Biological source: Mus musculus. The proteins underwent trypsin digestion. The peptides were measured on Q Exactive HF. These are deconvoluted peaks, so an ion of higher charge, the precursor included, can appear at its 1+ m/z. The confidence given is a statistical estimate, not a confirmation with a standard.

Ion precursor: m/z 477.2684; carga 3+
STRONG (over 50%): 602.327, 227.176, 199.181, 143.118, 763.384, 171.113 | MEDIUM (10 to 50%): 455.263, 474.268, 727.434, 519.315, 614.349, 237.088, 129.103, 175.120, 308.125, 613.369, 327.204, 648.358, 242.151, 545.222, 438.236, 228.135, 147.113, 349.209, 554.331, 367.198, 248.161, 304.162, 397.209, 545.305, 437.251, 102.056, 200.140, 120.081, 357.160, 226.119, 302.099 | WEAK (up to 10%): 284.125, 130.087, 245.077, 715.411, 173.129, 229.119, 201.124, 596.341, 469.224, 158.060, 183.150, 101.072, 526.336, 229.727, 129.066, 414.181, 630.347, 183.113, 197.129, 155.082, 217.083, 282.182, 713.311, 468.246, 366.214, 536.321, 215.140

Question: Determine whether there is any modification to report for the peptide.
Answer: No, none.

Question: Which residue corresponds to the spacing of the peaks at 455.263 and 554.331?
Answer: Here the gap is 99.068, a match for valine (V) with its residue mass of 99.068.

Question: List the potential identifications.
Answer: QVVGAVIDEGLTTK [99%]

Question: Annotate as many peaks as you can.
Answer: 147.113 = y1; 248.161 = y2; 349.209 = y3; 519.315 = y5; 648.358 = y6; 763.384 = y7; 228.135 = b2; 327.204 = b3; 455.263 = b5; 554.331 = b6; 129.103 = y1-H2O; 130.087 = y1-NH3; 630.347 = y6-H2O; 366.214 = b4-H2O; 367.198 = b4-NH3; 437.251 = b5-H2O; 438.236 = b5-NH3; 536.321 = b6-H2O; 101.072 = a1; 200.140 = a2; 526.336 = a6; 302.099 = int. DEG; 102.056 = imm(E)

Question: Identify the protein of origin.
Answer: Uncharacterized protein C11orf98 homolog (Q9D937), residues 35 to 48; it is shared, with other genes numbering 2.

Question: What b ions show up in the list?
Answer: b2, b3, b5 and b6.

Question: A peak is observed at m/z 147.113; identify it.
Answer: Ion: y1. m/z: 147.113. Corresponds to the last residue (K), charge 1+.

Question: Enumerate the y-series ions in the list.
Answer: y1, y2, y3, y5, y6 and y7.